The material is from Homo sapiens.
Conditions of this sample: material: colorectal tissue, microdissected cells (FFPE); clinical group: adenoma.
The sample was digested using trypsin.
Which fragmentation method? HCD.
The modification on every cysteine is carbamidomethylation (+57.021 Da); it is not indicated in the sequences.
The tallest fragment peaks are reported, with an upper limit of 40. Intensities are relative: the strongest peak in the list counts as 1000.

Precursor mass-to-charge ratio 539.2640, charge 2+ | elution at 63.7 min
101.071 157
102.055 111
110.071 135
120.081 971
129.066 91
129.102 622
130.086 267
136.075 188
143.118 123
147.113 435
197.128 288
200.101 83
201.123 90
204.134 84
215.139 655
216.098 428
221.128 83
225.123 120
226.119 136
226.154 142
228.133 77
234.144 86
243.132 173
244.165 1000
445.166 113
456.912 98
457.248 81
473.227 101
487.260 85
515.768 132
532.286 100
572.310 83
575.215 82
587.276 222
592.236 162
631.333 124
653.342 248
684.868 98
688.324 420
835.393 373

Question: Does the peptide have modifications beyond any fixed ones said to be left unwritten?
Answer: Nope.

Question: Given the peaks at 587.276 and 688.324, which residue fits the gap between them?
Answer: Between the peaks lies a gap of 101.048, matching threonine (T), for which the residue mass is 101.048.

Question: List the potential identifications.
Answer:
1. ELFTNNDPK (confidence 0.99)

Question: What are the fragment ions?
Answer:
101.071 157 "none"
102.055 111 "a1"
110.071 135 "none"
120.081 971 "immonium F"
129.066 91 "none"
129.102 622 "y1-H2O"
130.086 267 "y1-NH3"
136.075 188 "none"
143.118 123 "none"
147.113 435 "y1"
197.128 288 "none"
200.101 83 "none"
201.123 90 "none"
204.134 84 "none"
215.139 655 "a2"
216.098 428 "int(TN)"
221.128 83 "none"
225.123 120 "b2-H2O"
226.119 136 "none"
226.154 142 "y2-H2O"
228.133 77 "none"
234.144 86 "none"
243.132 173 "b2"
244.165 1000 "y2"
445.166 113 "int(TNND)"
456.912 98 "none"
457.248 81 "none"
473.227 101 "none"
487.260 85 "none"
515.768 132 "none"
532.286 100 "none"
572.310 83 "none"
575.215 82 "none"
587.276 222 "y5"
592.236 162 "none"
631.333 124 "none"
653.342 248 "none"
684.868 98 "none"
688.324 420 "y6"
835.393 373 "y7"

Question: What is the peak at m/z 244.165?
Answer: The signal at m/z 244.165 is annotated y2: the last 2 residues (PK), charge 1+.

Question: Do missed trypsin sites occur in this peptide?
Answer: No missed cleavages.